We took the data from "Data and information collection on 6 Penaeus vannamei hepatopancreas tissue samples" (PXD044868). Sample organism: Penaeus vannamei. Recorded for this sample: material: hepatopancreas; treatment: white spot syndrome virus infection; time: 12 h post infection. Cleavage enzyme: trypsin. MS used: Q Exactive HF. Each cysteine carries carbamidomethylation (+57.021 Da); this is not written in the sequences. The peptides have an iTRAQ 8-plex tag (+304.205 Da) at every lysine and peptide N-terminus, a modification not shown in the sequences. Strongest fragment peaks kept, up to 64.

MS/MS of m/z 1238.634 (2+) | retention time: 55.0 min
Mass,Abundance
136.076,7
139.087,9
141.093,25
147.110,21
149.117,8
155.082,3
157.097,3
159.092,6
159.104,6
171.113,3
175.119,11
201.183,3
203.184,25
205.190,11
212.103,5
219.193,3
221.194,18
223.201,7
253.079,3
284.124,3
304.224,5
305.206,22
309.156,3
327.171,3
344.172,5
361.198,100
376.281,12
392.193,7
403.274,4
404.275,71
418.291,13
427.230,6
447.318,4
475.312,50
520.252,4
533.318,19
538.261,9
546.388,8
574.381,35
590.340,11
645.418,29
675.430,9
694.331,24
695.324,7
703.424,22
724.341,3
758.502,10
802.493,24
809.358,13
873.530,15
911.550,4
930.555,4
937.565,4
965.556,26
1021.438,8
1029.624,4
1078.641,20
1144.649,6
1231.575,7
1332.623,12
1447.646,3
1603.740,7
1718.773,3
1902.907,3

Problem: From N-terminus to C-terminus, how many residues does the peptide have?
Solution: The peptide is 20 residues long.

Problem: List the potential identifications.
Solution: VAVAIDGVDTPLPDDAFDWR
Conf.: 99%

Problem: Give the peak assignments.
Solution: 175.119 is y(1); 361.198 is y(2); 694.331 is y(5); 809.358 is y(6); 1021.438 is y(8); 1231.575 is y(10); 1332.623 is y(11); 1447.646 is y(12); 1603.740 is y(14); 1718.773 is y(15); 475.312 is b(2); 574.381 is b(3); 645.418 is b(4); 758.502 is b(5); 873.530 is b(6); 930.555 is b(7); 1029.624 is b(8); 1144.649 is b(9); 344.172 is y(2)-NH3; 376.281 is a(1); 447.318 is a(2); 546.388 is a(3); 157.097 is int GV; 171.113 is int AV; 159.092 is imm(W)